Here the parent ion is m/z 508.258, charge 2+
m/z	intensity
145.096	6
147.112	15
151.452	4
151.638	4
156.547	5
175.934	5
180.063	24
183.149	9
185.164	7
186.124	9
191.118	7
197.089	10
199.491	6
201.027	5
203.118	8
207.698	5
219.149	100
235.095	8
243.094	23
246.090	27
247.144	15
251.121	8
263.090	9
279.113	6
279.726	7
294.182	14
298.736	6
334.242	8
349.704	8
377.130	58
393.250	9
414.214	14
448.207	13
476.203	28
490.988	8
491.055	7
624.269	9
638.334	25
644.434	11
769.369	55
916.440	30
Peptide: VFMMNVFK - almost certain
Molecular formula: C48H74N10O10S2
Monoisotopic mass: 1014.5031 Da
Species: Bdellovibrio bacteriovorus
Measured neutral mass: 1014.501 Da
Order taken from the database: M4-N5
Explained peaks:
147.112 → y1
219.149 → a2
235.095 → internal MM-CO
246.090 → internal MN
247.144 → b2
251.121 → internal FM-CO
263.090 → internal MM
279.113 → internal FM
294.182 → y2
377.130 → internal MMN
393.250 → y3
638.334 → y5
769.369 → y6
916.440 → y7

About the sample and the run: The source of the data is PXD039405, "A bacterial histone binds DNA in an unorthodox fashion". The sample: organism: Bdellovibrio bacteriovorus; material: cells; extract: whole cell extract; method: Q Exactive, HCD, 120 min gradient. Digestion enzyme: trypsin. Frag. method: HCD.